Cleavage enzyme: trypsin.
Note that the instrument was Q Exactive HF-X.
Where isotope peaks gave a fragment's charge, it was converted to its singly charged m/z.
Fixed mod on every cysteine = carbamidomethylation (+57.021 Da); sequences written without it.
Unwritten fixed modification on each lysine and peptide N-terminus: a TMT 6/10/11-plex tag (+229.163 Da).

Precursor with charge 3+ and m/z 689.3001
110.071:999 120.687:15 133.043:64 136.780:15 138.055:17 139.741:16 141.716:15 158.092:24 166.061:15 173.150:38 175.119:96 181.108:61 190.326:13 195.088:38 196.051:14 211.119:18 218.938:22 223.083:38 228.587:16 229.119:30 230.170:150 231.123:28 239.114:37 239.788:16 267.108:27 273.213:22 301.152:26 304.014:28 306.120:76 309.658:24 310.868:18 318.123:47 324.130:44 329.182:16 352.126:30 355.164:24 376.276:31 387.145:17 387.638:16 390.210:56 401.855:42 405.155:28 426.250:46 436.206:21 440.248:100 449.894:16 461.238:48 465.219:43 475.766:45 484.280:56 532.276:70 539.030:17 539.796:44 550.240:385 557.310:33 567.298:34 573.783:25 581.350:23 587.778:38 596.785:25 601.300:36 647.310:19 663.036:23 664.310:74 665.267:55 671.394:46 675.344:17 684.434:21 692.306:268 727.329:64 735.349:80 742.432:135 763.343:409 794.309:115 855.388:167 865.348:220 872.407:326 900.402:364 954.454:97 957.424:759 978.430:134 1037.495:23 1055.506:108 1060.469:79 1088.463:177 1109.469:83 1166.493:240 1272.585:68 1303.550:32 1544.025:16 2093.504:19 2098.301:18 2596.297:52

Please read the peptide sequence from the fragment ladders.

The precursor at m/z 689.3001 with charge 3+ has a neutral mass of 2064.878 Da.

The y ladder begins at 19.018 (water plus a proton) and is read from the C-terminus:
y1 175.119: +156.101 = R
y? 550.240: +375.121 = a gap, not read here
y? 665.267: +115.027 = D
y? 794.309: +129.042 = E
y? 865.348: +71.039 = A
y? 978.430: +113.082 = L/I
y? 1109.469: +131.039 = M
y? 1166.493: +57.024 = G
y? 1303.550: +137.057 = H
Intact peptide (MH+) less the final y ion: 762.34 = a gap, not read here

Here is the b series, read from the N-terminus and starting from a proton (1.007):
b2 461.238: +460.231 = a mass that would fit A + C(+57.02), after taking off the terminal +229.16
b3 532.276: +71.038 = A
b4 692.306: +160.030 = C(+57.02)
b5 763.343: +71.037 = A
b6 900.402: +137.059 = H
b7 957.424: +57.022 = G
b8 1088.463: +131.039 = M
b10 1272.585: +184.122 = a mass that would fit A + L/I

From these steps alone: <460.231>ACAHGMLAED<375.121>R. L = Leu or Ile.

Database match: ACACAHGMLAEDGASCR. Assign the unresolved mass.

460.231 Da is [TMT6plex]-AC[Carbamidomethyl], whose residues add up to 460.231.
375.121 Da is GASC[Carbamidomethyl], whose residues add up to 375.121.
Its calculated mass is 2064.880 Da, and the precursor gives 2064.878.

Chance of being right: 0.99
Annotation:
110.07 → imm(H)
957.42 → b7
763.34 → b5
550.24 → y5
900.40 → b6
872.41 → a6
692.31 → b4
1166.49 → y11
865.35 → y8
1088.46 → b8
230.17 → cleaved tag
978.43 → y9
794.31 → y7
175.12 → y1
1109.47 → y10
735.35 → a5
1060.47 → a8
664.31 → a4
532.28 → b3
1272.59 → b10
133.04 → imm(C(cam))
665.27 → y6
461.24 → b2
318.12 → y2-NH3
324.13 → y6-H2O^2
195.09 → int(HG)
1303.55 → y12
405.16 → y3-NH3
267.11 → y5-NH3^2
158.09 → y1-NH3
273.21 → a1